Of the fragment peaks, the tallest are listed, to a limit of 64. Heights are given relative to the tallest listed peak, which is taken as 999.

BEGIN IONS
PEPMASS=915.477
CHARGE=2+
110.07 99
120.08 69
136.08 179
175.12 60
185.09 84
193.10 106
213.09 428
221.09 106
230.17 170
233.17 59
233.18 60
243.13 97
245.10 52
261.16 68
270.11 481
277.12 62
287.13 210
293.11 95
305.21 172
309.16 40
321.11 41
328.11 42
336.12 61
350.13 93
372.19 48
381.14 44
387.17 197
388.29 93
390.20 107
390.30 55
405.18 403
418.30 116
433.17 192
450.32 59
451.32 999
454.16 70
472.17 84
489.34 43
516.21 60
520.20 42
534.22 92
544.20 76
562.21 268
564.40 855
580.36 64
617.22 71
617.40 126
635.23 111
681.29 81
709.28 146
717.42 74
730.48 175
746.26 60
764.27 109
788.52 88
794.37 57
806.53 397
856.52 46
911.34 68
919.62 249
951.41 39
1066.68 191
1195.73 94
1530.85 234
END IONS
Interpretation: SDPDGYEFLEILK(tmtpro) 99%
Mods: a TMTpro tag on K13
Calculated mass: 1828.9419 Da
Backbone bonds with an ion: 8 of 12
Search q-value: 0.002
Taxon: Homo sapiens
Neutral mass: 1828.939 Da
Residues the ladder does not order: S1-P3, D4-G5, E10-I11
Labelled peaks: immonium F at 120.08, immonium Y at 136.08, int. DP-CO at 185.09, int. GY-CO at 193.10, int. DP at 213.09, int. GY at 221.09, int. FL-CO at 233.17, int. LE at 243.13, int. FL at 261.16, int. PDG at 270.11, int. EF at 277.12, int. YE at 293.11, whole tag at 305.21, int. DPD at 328.11, int. DGY at 336.12, int. GYE at 350.13, int. EFL-H2O at 372.19, int. EFL at 390.20, int. PDGY at 433.17, y1 at 451.32, b5-H2O at 454.16, b5 at 472.17, int. PDGYE at 562.21, y2 at 564.40, b6-H2O at 617.22, b6 at 635.23, int. PDGYEF at 709.28, b7-H2O at 746.26, b7 at 764.27, y4-H2O at 788.52, y4 at 806.53, b8 at 911.34, y5 at 919.62, y6 at 1066.68, y7 at 1195.73, y10 at 1530.85

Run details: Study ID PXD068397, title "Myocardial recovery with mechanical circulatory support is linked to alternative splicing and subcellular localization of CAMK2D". The material is from Homo sapiens. Protease: trypsin. Measured on Q Exactive HF-X. Note that fragments of known charge are reported as if singly charged.